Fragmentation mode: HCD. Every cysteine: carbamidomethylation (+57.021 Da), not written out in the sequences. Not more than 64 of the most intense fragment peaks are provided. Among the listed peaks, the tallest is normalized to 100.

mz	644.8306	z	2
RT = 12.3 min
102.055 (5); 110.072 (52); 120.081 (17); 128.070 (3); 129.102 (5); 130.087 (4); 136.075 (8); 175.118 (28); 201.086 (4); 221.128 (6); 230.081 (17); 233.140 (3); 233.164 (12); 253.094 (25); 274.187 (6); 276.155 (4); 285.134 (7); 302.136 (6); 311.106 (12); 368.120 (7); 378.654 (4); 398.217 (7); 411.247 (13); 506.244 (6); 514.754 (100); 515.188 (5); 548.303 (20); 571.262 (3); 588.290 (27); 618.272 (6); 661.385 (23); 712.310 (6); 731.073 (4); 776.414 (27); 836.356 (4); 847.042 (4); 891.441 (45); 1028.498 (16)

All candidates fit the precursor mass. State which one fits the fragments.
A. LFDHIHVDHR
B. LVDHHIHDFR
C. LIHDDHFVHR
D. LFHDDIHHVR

Best fit: D

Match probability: 99%
Fragment matches: {"514.754": "y8++", "110.072": "immonium H", "891.441": "y7+", "175.118": "y1+", "588.290": "y9++", "776.414": "y6+", "253.094": "internal HD", "661.385": "y5+", "548.303": "y4+", "120.081": "immonium F", "1028.498": "y8+", "411.247": "y3+", "233.164": "a2+", "368.120": "internal HDD", "398.217": "b3+", "285.134": "internal FH", "274.187": "y2+", "506.244": "y8-NH3++", "515.188": "internal FHDD"}